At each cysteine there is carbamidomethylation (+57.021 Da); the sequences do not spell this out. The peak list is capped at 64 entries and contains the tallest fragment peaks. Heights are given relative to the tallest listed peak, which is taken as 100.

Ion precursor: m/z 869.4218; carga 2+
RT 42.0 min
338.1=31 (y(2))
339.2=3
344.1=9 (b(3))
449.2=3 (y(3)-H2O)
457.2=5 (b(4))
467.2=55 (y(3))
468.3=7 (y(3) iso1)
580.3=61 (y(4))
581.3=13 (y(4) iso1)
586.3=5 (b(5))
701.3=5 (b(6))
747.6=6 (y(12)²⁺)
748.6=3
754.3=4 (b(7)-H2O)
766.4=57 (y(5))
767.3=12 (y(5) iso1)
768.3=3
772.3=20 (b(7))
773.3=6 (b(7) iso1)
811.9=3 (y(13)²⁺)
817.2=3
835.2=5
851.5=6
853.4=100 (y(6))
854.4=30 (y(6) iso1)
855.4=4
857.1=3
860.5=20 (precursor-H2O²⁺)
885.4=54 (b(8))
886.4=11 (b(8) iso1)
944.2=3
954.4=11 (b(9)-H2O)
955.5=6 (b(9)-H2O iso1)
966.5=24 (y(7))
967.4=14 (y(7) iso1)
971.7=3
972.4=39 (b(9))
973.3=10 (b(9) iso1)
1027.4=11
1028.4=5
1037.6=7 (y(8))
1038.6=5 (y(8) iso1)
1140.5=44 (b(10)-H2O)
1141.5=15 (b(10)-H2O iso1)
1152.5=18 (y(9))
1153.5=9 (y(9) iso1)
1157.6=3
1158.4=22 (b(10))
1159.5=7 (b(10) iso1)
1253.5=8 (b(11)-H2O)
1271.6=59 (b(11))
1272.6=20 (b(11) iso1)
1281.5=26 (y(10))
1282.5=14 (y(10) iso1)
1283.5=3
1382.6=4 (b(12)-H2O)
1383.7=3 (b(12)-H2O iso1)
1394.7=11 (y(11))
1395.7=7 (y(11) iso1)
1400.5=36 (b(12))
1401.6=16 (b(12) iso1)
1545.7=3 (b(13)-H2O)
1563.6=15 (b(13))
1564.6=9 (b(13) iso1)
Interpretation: DEVIEDALSWIEYR
Certainty: high
Not ruled out: none found
Formula: C78H116N18O27
Monoisotopic mass: 1736.8257 Da
Mass error: +1.9 ppm
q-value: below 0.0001

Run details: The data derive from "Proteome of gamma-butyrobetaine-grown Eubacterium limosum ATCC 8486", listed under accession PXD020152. Origin (species): Eubacterium limosum. The sample: strain: ATCC 8486; genome: CP019962.1; material: cells; treatment: gamma-butyrobetaine as growth substrate; dose: 50 mM; medium: defined anaerobic low salt medium. Proteins were cut into peptides with trypsin. The measurements were made on Orbitrap Fusion. Fragment masses are of low resolution, good to about 0.5 m/z.